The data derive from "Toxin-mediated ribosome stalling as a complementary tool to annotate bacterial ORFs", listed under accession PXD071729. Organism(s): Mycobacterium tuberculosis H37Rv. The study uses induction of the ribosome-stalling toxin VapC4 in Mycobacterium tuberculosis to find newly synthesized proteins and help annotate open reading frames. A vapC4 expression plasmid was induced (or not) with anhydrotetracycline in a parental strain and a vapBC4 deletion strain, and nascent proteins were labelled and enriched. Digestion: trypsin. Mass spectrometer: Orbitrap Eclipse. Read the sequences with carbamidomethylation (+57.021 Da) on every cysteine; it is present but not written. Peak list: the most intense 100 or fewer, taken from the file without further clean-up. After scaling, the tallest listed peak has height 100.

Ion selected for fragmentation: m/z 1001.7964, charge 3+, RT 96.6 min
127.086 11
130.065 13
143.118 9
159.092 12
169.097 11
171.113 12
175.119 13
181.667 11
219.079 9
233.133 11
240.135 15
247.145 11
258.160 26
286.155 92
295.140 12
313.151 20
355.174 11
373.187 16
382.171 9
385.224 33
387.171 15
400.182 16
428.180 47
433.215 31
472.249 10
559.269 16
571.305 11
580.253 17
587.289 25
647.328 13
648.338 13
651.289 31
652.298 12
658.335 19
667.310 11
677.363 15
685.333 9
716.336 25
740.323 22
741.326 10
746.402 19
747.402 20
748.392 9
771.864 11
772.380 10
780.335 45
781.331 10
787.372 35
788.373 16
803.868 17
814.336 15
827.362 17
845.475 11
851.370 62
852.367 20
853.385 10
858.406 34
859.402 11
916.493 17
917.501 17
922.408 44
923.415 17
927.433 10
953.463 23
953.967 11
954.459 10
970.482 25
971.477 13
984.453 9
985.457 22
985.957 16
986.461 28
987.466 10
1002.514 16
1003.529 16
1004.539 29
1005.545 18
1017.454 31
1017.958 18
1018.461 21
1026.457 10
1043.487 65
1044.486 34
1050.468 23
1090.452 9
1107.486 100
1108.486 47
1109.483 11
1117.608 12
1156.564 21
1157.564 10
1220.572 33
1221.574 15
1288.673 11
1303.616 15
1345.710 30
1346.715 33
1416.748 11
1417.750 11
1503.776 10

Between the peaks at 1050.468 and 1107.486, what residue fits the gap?
A residue mass of 57.021, that of glycine (G), matches the observed gap of 57.018.

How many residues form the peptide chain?
Peptide length = 29 residues.

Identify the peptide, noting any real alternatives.
VWVWSPTNPGASDPAAM(ox)IGQAAEAM(ox)GNSR (firm)

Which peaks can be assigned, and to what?
immonium W (159.092), y1 (175.119), int PAA (240.135), a2 (258.160), b2 (286.155), int PTN-H2O (295.140), int PTN (313.151), int VWS-H2O (355.174), int VWS (373.187), b3 (385.224), int PAAM(ox) (387.171), int SPTN (400.182), int PGASD (428.180), y4 (433.215), int WVWS (559.269), b4 (571.305), y5 (580.253), y6-CH4SO (587.289), y6 (651.289), y6 isotope (652.298), b5 (658.335), y7-CH4SO (716.336), y7 (780.335), y7 isotope (781.331), y8-CH4SO (787.372), y8-CH4SO isotope (788.373), y16++ (803.868), y8 (851.370), y8 isotope (852.367), y9-CH4SO (858.406), y9 (922.408), y9 isotope (923.415), b8-NH3 (953.463), b8-NH3 isotope (954.459), b8 (970.482), b8 isotope (971.477), y21-CH4SO++ (985.457), y21-CH4SO++ isotope (985.957), y10-CH4SO (986.461), y10-CH4SO isotope (987.466), y21++ (1017.454), y21++ isotope (1017.958), y21++ 2nd isotope (1018.461), y11-CH4SO (1043.487), y11-CH4SO isotope (1044.486), y10 (1050.468), y11-NH3 (1090.452), y11 (1107.486), y11 isotope (1108.486), y11 2nd isotope (1109.483), y12 (1220.572), y12 isotope (1221.574), y13-CH4SO (1303.616)

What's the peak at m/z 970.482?
That's b8 at m/z 970.482, in other words the first 8 residues (VWVWSPTN), charge 1+.

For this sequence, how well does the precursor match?
The calculated m/z comes out at 1001.7956, for an error of +0.8 ppm.

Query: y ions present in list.
y1, y4, y5, y6, y7, y8, y9, y10, y11, y12, y16 and y21.